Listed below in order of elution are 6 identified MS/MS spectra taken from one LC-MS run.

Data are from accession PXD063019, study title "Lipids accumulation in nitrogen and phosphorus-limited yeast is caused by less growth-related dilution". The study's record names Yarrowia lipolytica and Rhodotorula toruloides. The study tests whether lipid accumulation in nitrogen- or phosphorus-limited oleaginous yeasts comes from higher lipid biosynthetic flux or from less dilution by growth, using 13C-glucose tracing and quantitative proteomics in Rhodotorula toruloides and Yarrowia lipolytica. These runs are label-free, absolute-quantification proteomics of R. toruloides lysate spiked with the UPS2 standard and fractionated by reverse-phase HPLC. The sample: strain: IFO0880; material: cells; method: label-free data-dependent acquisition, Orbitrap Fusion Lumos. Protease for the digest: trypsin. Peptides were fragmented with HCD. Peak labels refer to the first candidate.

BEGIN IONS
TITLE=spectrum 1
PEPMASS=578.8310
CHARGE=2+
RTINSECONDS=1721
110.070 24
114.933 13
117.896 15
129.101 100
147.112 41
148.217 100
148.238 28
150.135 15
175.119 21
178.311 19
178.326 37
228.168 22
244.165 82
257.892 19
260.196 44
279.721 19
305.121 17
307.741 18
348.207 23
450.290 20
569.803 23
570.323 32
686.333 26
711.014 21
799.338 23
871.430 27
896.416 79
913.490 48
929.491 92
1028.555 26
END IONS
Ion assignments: y1-H2O (129.101), y1 (147.112), b2 (228.168), y2 (244.165), prec-NH3^2 (570.323), b8 (913.490), y8 (929.491), y9 (1028.555)
Top candidate: KVTEEVQVPK 90%
Order taken from the database: T3-V8

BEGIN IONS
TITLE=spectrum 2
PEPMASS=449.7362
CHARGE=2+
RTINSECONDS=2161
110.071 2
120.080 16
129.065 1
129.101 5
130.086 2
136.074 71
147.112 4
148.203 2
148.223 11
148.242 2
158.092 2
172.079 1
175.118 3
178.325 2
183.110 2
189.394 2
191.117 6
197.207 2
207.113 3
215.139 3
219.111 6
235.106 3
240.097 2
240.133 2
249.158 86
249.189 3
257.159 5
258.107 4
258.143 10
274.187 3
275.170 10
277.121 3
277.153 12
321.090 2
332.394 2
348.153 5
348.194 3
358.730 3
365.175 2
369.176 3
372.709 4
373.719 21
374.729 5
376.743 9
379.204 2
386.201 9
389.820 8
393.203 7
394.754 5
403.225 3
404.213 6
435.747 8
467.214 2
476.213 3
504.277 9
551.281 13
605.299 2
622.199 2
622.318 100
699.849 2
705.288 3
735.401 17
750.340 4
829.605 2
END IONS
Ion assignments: imm F (120.080), y1-H2O (129.101), y1-NH3 (130.086), imm Y (136.074), y1 (147.112), internal AF-CO (191.117), internal AF (219.111), internal EQ-H2O (240.097), a2 (249.158), y2-H2O (257.159), internal EQ (258.107), y2-NH3 (258.143), y2 (275.170), b2 (277.153), internal AFE (348.153), b3 (348.194), y3-H2O (386.201), y3 (404.213), internal AFEQ (476.213), y4 (551.281), y5 (622.318), y6 (735.401)
Top candidate: YIAFEQK 99%
Order taken from the database: none

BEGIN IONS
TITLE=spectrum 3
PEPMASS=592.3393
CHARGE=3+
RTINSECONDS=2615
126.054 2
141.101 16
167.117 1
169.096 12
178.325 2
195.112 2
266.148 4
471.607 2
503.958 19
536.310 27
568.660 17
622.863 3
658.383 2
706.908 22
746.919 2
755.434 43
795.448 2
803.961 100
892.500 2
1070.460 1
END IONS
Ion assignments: a2 (141.101), internal PP-CO (167.117), b2 (169.096), internal PP (195.112), b3 (266.148), y16^3 (503.958), y17^3 (536.310), y18^3 (568.660), y13^2 (622.863), y14^2 (658.383), y15^2 (706.908), y16-NH3^2 (746.919), y16^2 (755.434), y9 (795.448), y17^2 (803.961), y10 (892.500)
Top candidate: APPPPAPVRPGAPPAIGGR 90%
Order taken from the database: P7-R9, G11-R19

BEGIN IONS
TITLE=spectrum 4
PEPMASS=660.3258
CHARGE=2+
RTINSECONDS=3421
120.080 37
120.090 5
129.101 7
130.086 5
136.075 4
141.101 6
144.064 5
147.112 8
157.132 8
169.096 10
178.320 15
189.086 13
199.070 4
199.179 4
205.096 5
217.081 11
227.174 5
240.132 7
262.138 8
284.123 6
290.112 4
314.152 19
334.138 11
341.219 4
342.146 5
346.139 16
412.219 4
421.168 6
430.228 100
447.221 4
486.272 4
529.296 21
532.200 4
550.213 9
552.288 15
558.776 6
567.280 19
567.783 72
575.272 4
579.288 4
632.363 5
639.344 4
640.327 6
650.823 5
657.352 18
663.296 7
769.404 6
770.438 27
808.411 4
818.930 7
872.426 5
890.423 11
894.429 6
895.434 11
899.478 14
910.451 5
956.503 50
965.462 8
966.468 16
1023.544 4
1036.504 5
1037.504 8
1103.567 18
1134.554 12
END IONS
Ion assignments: imm F (120.080), y1-H2O (129.101), y1-NH3 (130.086), internal PA-CO (141.101), y1 (147.112), internal PA (169.096), a2 (189.086), b2-H2O (199.070), internal FG (205.096), b2 (217.081), y2 (262.138), internal PAD (284.123), internal FGE (334.138), internal LQV (341.219), b3-H2O (346.139), y4-H2O (412.219), b4 (421.168), y4 (430.228), internal FGEL (447.221), y5 (529.296), b5-H2O (532.200), b5 (550.213), y10^2 (552.288), y6-H2O (639.344), y6-NH3 (640.327), y6 (657.352), b6 (663.296), y7 (770.438), b8 (890.423), y8 (899.478), y9 (956.503), y10 (1103.567)
Top candidate: DTFGELQVPADK 99%
Order taken from the database: D1-T2, P9-A10

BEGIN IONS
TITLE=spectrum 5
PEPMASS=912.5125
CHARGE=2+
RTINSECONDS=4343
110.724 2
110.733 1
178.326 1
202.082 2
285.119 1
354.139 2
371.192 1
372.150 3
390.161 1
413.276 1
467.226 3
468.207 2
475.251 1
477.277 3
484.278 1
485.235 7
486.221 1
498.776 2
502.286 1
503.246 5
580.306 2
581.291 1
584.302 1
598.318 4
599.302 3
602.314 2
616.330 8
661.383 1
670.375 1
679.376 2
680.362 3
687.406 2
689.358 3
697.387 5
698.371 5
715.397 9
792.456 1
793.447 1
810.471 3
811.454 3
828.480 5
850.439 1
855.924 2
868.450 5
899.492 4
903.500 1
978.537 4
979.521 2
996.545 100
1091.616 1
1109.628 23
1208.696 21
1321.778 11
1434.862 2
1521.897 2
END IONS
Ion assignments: b2 (202.082), b3-H2O (285.119), b4-H2O (372.150), b4 (390.161), internal SLIV (413.276), a5 (475.251), y4 (477.277), b5-H2O (485.235), b5-NH3 (486.221), y9^2 (498.776), b5 (503.246), b6-H2O (598.318), b6-NH3 (599.302), b6 (616.330), a7 (687.406), y6 (689.358), b7-H2O (697.387), b7-NH3 (698.371), b7 (715.397), b8-H2O (810.471), b8-NH3 (811.454), b8 (828.480), y8 (899.492), prec-H2O^2 (903.500), y9-H2O (978.537), y9-NH3 (979.521), y9 (996.545), y10-H2O (1091.616), y10 (1109.628), y11 (1208.696), y12 (1321.778), y13 (1434.862), y14 (1521.897)
Top candidate: NSTSLIVLPPLPDSSRK 99%
Order taken from the database: N1-S2, P10-L11, P12-D13, S14-K17

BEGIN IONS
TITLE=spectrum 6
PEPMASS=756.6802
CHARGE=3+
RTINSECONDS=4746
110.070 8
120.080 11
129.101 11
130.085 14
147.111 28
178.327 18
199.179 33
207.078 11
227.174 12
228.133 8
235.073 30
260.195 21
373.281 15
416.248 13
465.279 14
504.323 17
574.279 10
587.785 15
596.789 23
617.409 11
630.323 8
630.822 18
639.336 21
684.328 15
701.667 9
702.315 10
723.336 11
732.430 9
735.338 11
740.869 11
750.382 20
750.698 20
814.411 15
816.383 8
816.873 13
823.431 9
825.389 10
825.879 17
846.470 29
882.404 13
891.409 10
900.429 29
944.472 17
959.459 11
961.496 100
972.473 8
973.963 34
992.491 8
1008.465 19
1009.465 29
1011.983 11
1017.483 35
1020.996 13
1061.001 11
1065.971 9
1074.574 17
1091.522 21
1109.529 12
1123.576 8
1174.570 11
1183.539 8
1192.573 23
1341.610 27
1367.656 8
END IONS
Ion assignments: imm H (110.070), imm F (120.080), y1-H2O (129.101), y1-NH3 (130.085), y1 (147.111), a2 (207.078), b2 (235.073), y4 (416.248), y12^2 (684.328), y13^2 (740.869), y14^2 (814.411), y16-H2O^2 (891.409), y16^2 (900.429), y8 (959.459), y17^2 (973.963), y18-H2O^2 (1008.465), y18^2 (1017.483), y19^2 (1061.001), y10 (1183.539), y12 (1367.656)
Top candidate: M(+15.99)SSFGDFIALSHTC(+125.05)DVPTAK 99%
Order taken from the database: G5-D6, A9-L10, S11-H12, T13-V16, P17-A19